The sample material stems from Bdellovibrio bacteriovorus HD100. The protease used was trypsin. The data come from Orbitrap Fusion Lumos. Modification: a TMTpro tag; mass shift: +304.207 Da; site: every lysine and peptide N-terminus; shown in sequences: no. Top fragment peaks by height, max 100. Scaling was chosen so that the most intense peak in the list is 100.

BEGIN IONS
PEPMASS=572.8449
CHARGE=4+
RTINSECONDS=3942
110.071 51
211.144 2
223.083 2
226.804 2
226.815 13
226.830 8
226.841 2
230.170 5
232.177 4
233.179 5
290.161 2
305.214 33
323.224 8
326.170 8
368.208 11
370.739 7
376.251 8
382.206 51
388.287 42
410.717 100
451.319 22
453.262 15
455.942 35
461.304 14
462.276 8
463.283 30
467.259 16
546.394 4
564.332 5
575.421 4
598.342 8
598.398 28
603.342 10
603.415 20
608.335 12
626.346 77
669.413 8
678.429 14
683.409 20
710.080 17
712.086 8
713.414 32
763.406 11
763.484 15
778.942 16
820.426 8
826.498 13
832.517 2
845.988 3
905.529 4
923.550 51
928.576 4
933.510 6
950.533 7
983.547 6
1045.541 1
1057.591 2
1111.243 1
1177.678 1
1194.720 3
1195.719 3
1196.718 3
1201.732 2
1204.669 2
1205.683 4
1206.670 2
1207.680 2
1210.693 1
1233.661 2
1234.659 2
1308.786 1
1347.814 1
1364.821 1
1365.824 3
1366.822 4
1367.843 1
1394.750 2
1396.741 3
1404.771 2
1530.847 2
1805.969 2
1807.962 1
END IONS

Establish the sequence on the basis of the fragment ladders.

Precursor neutral mass is 2287.350 Da (m/z 572.8449, charge state 4+).

With water plus a proton (19.018) as the starting point, the y ladder from the C-terminus reads:
y1 451.319: +432.301 = K(+304.21)
y3 713.414: +262.095 = a mass that would fit D + F, or M + M
y4 826.498: +113.084 = L/I
y5 923.550: +97.052 = P
Step from the last y ion to MH+: 1364.81 = a stretch that the mass alone does not identify

With a proton (1.007) as the starting point, the b ladder from the N-terminus reads:
b1 376.251: +375.244 = A with the terminal +304.21
b2 463.283: +87.032 = S
b3 626.346: +163.063 = Y
b4 763.406: +137.060 = H
b5 820.426: +57.020 = G
b6 933.510: +113.084 = L/I

Across the two ladders, b 933.510 to the complement of y 923.550: 432.31 = K(+304.21)

Partial sequence: ASYHGLKPL{262.095}K. I and L are not distinguished.

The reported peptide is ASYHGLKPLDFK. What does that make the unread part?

The gap of 262.095 is DF, calculated 262.095.
Total: 2287.351 Da calculated, 2287.350 Da from the precursor.

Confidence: 0.99
Identified fragments:
m/z 451.319: y1 +K
m/z 713.414: y3 +DF
m/z 826.498: y4 +L
m/z 923.550: y5 +P
m/z 462.276: y5++
m/z 678.429: y6++ +K
m/z 763.484: y8++ +GL
m/z 376.251: b1 +A
m/z 463.283: b2 +S
m/z 626.346: b3 +Y
m/z 763.406: b4 +H
m/z 382.206: b4++
m/z 820.426: b5 +G
m/z 410.717: b5++
m/z 933.510: b6 +L
m/z 467.259: b6++
m/z 683.409: b7++ +K
m/z 455.942: b7+++
m/z 845.988: b10++ +PLD
m/z 564.332: b10+++
m/z 608.335: b3-H2O
m/z 211.144: internal PL
m/z 326.170: internal PLD
m/z 546.394: internal LK
m/z 603.415: internal GLK
m/z 110.071: immonium H
m/z 305.214: tag ion